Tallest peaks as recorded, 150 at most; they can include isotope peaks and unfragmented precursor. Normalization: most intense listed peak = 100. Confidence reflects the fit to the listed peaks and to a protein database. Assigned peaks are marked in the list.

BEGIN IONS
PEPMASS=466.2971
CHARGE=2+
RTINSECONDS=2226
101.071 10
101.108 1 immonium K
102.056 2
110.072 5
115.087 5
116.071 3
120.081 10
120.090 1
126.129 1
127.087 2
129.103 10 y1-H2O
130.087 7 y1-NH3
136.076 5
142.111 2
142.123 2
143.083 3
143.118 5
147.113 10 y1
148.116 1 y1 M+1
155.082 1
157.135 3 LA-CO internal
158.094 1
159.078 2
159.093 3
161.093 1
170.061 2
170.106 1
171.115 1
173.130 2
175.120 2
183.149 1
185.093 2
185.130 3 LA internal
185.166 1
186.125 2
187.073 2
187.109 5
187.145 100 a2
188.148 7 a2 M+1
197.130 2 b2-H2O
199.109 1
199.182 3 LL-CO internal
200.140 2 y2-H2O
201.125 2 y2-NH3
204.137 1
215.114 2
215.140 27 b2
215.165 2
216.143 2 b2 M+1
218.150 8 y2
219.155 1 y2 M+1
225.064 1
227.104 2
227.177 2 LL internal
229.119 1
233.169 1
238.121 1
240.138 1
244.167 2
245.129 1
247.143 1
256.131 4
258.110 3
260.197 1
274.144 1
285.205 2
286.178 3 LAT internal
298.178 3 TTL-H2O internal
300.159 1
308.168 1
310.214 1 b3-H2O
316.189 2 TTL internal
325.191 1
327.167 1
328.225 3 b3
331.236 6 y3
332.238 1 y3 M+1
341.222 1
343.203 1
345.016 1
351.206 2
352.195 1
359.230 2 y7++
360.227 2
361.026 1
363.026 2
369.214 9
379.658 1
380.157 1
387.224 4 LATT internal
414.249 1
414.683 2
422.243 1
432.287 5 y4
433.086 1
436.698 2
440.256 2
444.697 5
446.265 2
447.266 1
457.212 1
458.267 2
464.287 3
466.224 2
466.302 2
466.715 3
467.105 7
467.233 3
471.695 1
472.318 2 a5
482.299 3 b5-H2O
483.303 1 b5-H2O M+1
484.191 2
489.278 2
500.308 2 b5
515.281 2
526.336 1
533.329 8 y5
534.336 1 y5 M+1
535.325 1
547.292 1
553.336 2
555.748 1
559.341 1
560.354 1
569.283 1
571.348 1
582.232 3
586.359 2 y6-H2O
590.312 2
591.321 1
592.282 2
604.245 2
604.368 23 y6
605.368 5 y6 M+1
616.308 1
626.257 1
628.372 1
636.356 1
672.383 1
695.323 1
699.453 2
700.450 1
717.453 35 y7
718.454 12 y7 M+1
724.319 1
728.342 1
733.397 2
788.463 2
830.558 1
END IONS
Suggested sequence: TLLATTLAK
Match probability: 0.99
Formula: C42H78N10O13
Theoretical neutral mass: 930.5750 Da
Precursor error: +5.0 ppm
Matched intensity: 59%
Backbone bonds with an ion: 7 of 8
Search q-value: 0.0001
Measured neutral mass: 930.580 Da

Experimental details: Species: Saccharomyces cerevisiae. Recorded for this sample: material: mitochondria; genotype: fmp40 deletion; method: Orbitrap Exploris 480, DDA positive mode. The protease used was trypsin. Ion dissociation was performed by HCD.